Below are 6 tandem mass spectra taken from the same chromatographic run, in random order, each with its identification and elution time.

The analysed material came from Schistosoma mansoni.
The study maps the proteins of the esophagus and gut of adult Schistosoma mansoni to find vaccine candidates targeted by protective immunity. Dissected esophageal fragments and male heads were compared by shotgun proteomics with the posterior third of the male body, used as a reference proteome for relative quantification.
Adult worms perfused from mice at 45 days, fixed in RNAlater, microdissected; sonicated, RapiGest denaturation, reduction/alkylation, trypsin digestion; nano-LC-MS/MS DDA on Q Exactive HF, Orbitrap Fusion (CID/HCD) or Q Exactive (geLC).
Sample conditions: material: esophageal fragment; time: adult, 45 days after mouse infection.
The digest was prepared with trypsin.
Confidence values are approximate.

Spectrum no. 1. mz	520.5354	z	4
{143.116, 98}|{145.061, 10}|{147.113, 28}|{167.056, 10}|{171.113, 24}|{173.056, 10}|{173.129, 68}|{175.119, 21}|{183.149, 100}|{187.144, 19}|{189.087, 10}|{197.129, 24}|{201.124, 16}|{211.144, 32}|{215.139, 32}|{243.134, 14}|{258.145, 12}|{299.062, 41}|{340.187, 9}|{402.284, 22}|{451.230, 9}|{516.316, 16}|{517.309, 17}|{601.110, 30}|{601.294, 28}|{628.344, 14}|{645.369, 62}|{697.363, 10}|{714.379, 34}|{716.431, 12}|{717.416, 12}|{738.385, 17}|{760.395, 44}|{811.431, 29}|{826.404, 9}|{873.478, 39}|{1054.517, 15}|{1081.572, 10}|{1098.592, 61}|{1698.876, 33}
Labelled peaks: 147.113: y1 | 402.284: y3 | 517.309: y4 | 645.369: y5 | 760.395: y6 | 873.478: y7 | 1098.592: y9 | 1698.876: y14 | 171.113: b2 | 628.344: y5-NH3 | 1081.572: y9-NH3 | 143.116: a2 | 173.129: internal SL-CO | 183.149: internal PL-CO | 197.129: internal VP | 201.124: internal SL | 211.144: internal PL | 215.139: internal LE-CO | 243.134: internal LE | 340.187: internal PLE
Interpretation: AVPLESLRDPQLDQDRVK - 99%
Recorded at 41.9 min

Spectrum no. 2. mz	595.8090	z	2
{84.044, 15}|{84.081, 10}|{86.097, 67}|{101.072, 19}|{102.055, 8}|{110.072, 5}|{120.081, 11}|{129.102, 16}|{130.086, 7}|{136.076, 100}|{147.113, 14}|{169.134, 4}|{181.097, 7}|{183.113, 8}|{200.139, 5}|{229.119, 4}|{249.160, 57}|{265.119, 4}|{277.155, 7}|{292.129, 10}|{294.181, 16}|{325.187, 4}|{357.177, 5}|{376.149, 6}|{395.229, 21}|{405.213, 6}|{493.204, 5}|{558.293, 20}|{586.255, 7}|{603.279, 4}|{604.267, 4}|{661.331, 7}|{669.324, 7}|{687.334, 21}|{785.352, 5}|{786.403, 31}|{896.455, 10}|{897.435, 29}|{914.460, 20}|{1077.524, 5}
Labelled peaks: 147.113: y1 | 294.181: y2 | 395.229: y3 | 558.293: y4 | 687.334: y5 | 786.403: y6 | 914.460: y7 | 1077.524: y8 | 277.155: b2 | 405.213: b3 | 897.435: b7 | 129.102: y1-H2O | 130.086: y1-NH3 | 669.324: y5-H2O | 896.455: y7-H2O | 249.160: a2 | 229.119: internal VE | 265.119: internal YT | 292.129: internal YQ | 357.177: internal QVE | 84.044: imm E-H2O | 84.081: imm K-NH3 | 86.097: imm L/I | 101.072: imm Q | 102.055: imm E | 120.081: imm F | 136.076: imm Y
Interpretation: LYQVEYTFK - 99%
Recorded at 48.0 min

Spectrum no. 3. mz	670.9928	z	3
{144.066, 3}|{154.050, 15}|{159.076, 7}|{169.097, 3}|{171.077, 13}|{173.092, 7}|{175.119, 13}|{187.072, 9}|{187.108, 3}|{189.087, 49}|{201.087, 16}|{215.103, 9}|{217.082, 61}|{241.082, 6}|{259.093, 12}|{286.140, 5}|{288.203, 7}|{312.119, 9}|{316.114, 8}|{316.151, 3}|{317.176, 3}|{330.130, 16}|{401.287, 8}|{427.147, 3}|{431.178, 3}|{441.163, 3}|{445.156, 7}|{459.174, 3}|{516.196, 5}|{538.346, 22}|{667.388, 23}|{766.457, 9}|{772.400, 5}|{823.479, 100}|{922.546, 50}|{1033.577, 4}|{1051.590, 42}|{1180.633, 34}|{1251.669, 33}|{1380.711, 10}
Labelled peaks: 175.119: y1 | 288.203: y2 | 401.287: y3 | 538.346: y4 | 667.388: y5 | 766.457: y6 | 823.479: y7 | 922.546: y8 | 1051.590: y9 | 1180.633: y10 | 1251.669: y11 | 1380.711: y12 | 217.082: b2 | 316.151: b3 | 431.178: b4 | 1033.577: y9-H2O | 189.087: a2 | 159.076: internal DA-CO | 173.092: internal AE-CO | 187.072: internal DA | 187.108: internal VD-CO | 201.087: internal AE | 215.103: internal VD | 241.082: internal EE-H2O | 259.093: internal EE | 286.140: internal VDA | 312.119: internal AEE-H2O | 316.114: internal DAE | 330.130: internal AEE | 445.156: internal DAEE | 459.174: internal EEAE
Interpretation: SEVDAEEAEEVGVEHLLR - 99%
Recorded at 55.3 min

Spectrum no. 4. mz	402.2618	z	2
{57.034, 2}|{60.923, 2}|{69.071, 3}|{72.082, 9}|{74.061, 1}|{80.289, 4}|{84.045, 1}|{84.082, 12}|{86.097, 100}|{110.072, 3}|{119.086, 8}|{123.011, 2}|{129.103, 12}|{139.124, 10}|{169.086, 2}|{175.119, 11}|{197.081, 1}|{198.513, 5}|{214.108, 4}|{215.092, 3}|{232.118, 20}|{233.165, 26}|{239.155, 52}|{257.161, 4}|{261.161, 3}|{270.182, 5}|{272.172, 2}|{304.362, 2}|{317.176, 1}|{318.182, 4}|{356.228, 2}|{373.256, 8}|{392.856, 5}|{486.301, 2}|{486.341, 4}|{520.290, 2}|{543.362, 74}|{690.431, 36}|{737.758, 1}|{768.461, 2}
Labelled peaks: 175.119: y1 | 373.256: y3 | 486.341: y4 | 543.362: y5 | 690.431: y6 | 261.161: b2 | 318.182: b3 | 257.161: y2-NH3 | 356.228: y3-NH3 | 233.165: a2 | 270.182: internal GLV | 72.082: imm V | 86.097: imm L/I
Interpretation: IFGLVVR - 98%
Recorded at 53.6 min

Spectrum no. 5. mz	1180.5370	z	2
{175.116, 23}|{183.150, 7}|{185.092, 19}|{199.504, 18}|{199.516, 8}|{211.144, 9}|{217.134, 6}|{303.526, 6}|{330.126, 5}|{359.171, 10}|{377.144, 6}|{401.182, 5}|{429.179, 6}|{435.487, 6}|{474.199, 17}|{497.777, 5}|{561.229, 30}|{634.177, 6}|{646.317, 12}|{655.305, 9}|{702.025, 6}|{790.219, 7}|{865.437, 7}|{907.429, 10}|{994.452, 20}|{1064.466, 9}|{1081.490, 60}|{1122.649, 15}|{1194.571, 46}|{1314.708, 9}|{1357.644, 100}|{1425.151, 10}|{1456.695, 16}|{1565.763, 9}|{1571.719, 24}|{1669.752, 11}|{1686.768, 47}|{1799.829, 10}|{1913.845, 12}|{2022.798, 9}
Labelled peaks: 175.116: y1 | 646.317: y5 | 907.429: y7 | 994.452: y8 | 1081.490: y9 | 1194.571: y10 | 1357.644: y11 | 1456.695: y12 | 1571.719: y13 | 1686.768: y14 | 1799.829: y15 | 185.092: b2 | 561.229: b5 | 1064.466: y9-NH3 | 1669.752: y14-NH3 | 429.179: b4-NH3 | 330.126: internal DDV | 359.171: internal PFN | 377.144: internal FND | 474.199: internal PFND
Interpretation: SPFNDIDDVYLSSNFNELDR - 99%
Recorded at 71.7 min

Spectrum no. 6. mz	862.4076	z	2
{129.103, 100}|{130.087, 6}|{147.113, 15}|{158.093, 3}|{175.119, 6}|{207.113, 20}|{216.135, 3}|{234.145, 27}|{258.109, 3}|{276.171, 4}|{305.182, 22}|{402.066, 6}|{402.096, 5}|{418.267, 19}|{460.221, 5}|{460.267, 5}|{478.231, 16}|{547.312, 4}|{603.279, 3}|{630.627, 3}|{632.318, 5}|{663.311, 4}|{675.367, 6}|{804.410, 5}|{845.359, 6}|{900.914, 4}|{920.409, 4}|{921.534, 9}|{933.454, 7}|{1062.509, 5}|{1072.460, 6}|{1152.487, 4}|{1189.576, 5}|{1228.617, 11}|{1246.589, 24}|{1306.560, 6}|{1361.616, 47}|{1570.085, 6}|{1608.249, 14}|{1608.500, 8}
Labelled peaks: 147.113: y1 | 234.145: y2 | 305.182: y3 | 418.267: y4 | 547.312: y5 | 675.367: y6 | 804.410: y7 | 933.454: y8 | 1189.576: y10 | 1246.589: y11 | 1361.616: y12 | 478.231: b4 | 663.311: b6 | 920.409: b8 | 1306.560: b11 | 129.103: y1-H2O | 130.087: y1-NH3 | 216.135: y2-H2O | 460.221: b4-H2O | 207.113: a2 | 258.109: internal QE | 276.171: internal FK
Interpretation: SFKDGQQEEQELASK - 99%
Recorded at 29.6 min